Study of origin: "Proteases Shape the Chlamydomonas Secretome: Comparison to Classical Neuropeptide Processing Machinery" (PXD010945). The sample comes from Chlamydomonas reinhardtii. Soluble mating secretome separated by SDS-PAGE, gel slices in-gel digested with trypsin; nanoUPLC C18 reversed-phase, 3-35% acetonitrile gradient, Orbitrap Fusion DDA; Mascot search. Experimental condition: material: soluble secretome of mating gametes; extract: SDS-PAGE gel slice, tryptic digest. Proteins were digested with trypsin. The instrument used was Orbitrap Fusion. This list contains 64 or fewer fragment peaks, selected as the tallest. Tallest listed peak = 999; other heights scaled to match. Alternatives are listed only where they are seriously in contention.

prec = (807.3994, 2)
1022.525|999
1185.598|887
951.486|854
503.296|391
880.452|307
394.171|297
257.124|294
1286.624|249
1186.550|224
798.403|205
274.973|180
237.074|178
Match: QGAATYAAYVDNLTR (near certain)
Elemental formula: C70H108N20O24; Precursor mass error: -0.2 ppm; Matched intensity: 83%; Bonds covered: 7 of 14; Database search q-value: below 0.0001; Source protein: tRNA ligase phosphodiesterase domain-containing protein (CHLRE_07g352800v5, A0A2K3DLH3); Protein's organism: Chlamydomonas reinhardtii
Annotated peaks:
y4	503.296
y7	880.452
y8	951.486
y9	1022.525
y10	1185.598
y11	1286.624
b3	257.124
parent-H2O++	798.403